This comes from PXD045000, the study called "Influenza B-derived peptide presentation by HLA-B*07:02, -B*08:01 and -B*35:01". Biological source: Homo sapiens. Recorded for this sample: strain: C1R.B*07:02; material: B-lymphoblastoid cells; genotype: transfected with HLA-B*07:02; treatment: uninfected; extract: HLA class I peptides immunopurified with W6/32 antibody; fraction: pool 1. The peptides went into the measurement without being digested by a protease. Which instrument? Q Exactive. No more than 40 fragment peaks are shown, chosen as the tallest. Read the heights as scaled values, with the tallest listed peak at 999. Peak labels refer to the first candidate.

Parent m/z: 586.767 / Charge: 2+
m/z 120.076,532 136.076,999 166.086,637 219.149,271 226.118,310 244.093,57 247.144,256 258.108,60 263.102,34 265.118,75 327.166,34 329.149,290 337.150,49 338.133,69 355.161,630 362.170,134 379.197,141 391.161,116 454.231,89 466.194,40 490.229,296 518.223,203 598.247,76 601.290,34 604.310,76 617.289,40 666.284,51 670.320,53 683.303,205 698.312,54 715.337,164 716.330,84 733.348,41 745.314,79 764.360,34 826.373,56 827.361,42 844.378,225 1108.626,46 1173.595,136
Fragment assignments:
166.086  y1
329.149  y2
683.303  y5
247.144  b2
362.170  b3
490.229  b4
715.337  b6
844.378  b7
698.312  b6-NH3
826.373  b7-H2O
827.361  b7-NH3
219.149  a2
226.118  int(QP)
244.093  int(DQ)
258.108  int(QE)
263.102  int(FD)
337.150  int(PQE-H2O)
355.161  int(PQE)
391.161  int(FDQ)
518.223  int(PQEY)
136.076  imm. Y
Possible identities: {"VFDQPQEYF": "99%"}
Modifications: none | Calculated mass: 1171.5186 Da